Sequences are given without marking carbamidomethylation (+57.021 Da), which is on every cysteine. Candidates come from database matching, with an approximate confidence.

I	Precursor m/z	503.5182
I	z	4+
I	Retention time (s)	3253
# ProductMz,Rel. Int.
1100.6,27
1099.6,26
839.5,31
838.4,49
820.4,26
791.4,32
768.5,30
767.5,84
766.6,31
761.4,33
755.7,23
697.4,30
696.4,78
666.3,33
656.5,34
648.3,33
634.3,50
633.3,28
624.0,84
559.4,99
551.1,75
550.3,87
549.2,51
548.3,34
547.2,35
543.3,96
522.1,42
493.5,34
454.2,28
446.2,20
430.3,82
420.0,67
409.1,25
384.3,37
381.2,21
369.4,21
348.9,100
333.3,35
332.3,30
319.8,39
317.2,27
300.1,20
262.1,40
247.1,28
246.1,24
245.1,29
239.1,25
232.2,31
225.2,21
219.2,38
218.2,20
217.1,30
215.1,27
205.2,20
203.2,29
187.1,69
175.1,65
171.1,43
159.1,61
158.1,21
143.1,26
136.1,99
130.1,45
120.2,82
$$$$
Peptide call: LGATHSVVFGGFAAHELAAR [firm]
Modifications: none
Molecular formula: C91H139N27O25
Calculated mass: 2010.0435 Da
Mass error: +0.1 ppm
Backbone bonds with an ion: 15 of 19
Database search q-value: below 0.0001
Protein: AMP-dependent synthetase and ligase (MSMEI_5255, I7FS83)
Neutral mass: 2010.044 Da
Assignments:
120.2 Imm-F
143.1 a(2)
158.1 y(1)-NH3
171.1 b(2)
175.1 y(1)
225.2 b(3)-NH3
246.1 y(2)
300.1 y(3)-NH3
317.2 y(3)
384.3 y(7)^2
430.3 y(4)
522.1 y(10)^2
550.3 y(11)^2
559.4 y(5)
624.0 y(12)^2
633.3 y(19)^3
666.3 b(7)
696.4 y(6)
697.4 y(6) 13C
766.6 y(15)^2
767.5 y(7)
768.5 y(7) 13C
791.4 b(16)^2
820.4 y(8)-H2O
838.4 y(8)
839.5 y(8) 13C
1099.6 y(11)

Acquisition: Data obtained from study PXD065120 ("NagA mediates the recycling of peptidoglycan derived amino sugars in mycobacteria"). Sample species: Mycolicibacterium smegmatis. Experimental condition: material: whole cells; medium: Middlebrook 7H9; time: mid-exponential phase (OD600 0.8); genotype: nagA deletion mutant. Peptides were generated by digestion with trypsin. Spectrometer: Orbitrap Fusion. Fragments were measured at unit resolution, so match them within 0.5 m/z.